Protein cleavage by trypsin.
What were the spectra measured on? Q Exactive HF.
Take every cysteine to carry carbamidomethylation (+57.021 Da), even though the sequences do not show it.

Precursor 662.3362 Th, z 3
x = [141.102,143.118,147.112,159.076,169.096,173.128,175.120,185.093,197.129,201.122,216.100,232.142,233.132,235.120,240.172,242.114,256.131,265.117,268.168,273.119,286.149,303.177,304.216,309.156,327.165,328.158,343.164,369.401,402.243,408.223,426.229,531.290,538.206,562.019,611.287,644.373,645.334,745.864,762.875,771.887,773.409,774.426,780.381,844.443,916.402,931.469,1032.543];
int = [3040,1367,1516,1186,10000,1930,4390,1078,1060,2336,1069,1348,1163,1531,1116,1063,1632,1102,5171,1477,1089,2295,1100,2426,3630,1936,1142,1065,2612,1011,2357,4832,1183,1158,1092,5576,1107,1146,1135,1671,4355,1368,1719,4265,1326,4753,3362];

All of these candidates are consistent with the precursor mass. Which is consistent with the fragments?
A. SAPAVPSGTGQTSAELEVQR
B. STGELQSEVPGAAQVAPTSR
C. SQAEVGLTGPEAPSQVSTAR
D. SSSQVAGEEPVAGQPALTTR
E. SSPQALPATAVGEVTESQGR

A, sequence SAPAVPSGTGQTSAELEVQR.

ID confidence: secure, 99%
Annotated peaks: y1+ at 175.120 | y2+ at 303.177 | y3+ at 402.243 | y4+ at 531.290 | y5+ at 644.373 | y6+ at 773.409 | y7+ at 844.443 | y8+ at 931.469 | y9+ at 1032.543 | y15++ at 780.381 | b2+ at 159.076 | b3+ at 256.131 | b4+ at 327.165 | b5+ at 426.229 | y2-NH3+ at 286.149 | y15-NH3++ at 771.887 | b4-H2O+ at 309.156 | b5-H2O+ at 408.223 | int AP-CO at 141.102 | int AP at 169.096 | int PS at 185.093 | int VP at 197.129 | int PSG at 242.114